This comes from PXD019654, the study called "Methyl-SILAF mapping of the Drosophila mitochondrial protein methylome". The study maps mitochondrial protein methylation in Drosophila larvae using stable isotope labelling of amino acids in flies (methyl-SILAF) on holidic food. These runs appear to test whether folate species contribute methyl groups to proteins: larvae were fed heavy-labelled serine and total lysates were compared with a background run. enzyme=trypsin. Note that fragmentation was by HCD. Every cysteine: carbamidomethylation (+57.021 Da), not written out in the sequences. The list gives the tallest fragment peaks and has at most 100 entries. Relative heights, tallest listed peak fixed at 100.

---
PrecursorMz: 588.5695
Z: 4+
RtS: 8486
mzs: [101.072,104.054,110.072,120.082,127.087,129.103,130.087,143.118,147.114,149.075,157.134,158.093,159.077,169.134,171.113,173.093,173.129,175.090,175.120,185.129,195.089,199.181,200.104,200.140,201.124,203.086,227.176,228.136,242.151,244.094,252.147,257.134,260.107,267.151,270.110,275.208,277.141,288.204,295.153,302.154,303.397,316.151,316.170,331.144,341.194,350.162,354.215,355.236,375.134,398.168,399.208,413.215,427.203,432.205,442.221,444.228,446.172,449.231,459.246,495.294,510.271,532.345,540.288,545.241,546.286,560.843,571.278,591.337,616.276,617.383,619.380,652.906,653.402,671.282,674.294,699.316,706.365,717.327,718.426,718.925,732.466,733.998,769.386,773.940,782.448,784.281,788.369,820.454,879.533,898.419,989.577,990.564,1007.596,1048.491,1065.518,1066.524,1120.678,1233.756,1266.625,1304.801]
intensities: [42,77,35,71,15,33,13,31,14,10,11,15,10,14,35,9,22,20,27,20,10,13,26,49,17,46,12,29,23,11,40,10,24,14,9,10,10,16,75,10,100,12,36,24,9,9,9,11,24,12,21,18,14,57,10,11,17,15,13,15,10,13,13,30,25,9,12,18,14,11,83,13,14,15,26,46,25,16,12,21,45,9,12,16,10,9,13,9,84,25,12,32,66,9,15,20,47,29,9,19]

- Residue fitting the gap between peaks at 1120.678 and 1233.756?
  It works out to 113.078, which fits leucine or isoleucine (L/I) (residue mass 113.084).

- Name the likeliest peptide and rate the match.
  VAMQDATAQMALLQFISSGLKK (confidence 99%)

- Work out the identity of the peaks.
  879.533,y8
619.380,y6
104.054,immonium M
120.082,immonium F
1007.596,y9
1120.678,y10
699.316,b7-H2O
732.466,y7
101.072,immonium Q
316.170,int MAL
171.113,b2
129.103,y1-H2O
990.564,y9-NH3
143.118,a2
545.241,b5
1233.756,y11
898.419,b9-H2O
375.134,int MQD
331.144,int AMQ
1304.801,y12
446.172,int AMQD
773.940,y14-NH3 2+
717.327,b7
495.294,y9-H2O 2+
616.276,b6
653.402,y12 2+ iso1
147.114,y1
652.906,y12 2+
532.345,y5
130.087,y1-NH3
788.369,b8
718.426,y13 2+
989.577,y9-H2O
617.383,y11 2+
355.236,int LLQ
444.228,int QMAL
302.154,b3
275.208,y2
782.448,y14 2+
560.843,y10 2+

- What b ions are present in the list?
  b2, b3, b5, b6, b7 and b8.

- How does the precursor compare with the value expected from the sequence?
  The m/z calculates to 588.5670, so the error is +4.3 ppm.

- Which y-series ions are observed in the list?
  y1, y2, y5, y6, y7, y8, y9, y10, y11, y12, y13 and y14.

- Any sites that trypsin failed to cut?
  1: after K21.